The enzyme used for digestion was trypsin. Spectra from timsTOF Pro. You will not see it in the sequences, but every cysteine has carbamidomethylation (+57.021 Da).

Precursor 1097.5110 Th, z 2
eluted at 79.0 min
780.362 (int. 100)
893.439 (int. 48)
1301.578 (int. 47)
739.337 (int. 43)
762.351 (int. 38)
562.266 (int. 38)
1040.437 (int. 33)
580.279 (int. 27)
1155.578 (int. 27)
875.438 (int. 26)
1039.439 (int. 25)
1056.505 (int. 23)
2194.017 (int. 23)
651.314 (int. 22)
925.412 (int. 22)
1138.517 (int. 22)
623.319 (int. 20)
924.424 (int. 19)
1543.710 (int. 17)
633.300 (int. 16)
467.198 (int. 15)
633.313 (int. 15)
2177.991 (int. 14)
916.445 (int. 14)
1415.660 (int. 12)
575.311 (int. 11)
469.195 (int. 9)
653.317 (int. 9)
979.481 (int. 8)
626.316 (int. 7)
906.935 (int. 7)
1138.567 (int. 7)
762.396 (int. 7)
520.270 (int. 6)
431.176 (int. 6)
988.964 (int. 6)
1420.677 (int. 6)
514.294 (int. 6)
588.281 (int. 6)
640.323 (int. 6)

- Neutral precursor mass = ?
  Result 2193.007 Da; calc: (m/z − 1.00728) × 2.

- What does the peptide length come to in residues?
  19 residues in total.

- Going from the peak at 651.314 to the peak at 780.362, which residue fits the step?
  The spacing comes out at 129.048. That corresponds to glutamate (E), residue mass 129.043.

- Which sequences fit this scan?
  * SMFTLAEIYVDGQDFSNTR, 99%

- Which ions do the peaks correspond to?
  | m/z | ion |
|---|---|
| 467.20 | b4 |
| 562.27 | b5-H2O |
| 580.28 | b5 |
| 623.32 | a6 |
| 633.30 | b6-H2O |
| 651.31 | b6 |
| 739.34 | y6 |
| 762.35 | b7-H2O |
| 780.36 | b7 |
| 875.44 | b8-H2O |
| 893.44 | b8 |
| 924.42 | y8 |
| 979.48 | y17-H2O^2+ |
| 1039.44 | y9 |
| 1056.51 | b9 |
| 1138.52 | y10 |
| 1155.58 | b10 |
| 1301.58 | y11 |
| 1543.71 | y13 |
| 2194.02 | precursor |

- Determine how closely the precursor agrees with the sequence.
  With a calculated m/z of 1097.5097, the error comes to +1.2 ppm.

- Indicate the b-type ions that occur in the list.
  b4, b5, b6, b7, b8, b9 and b10.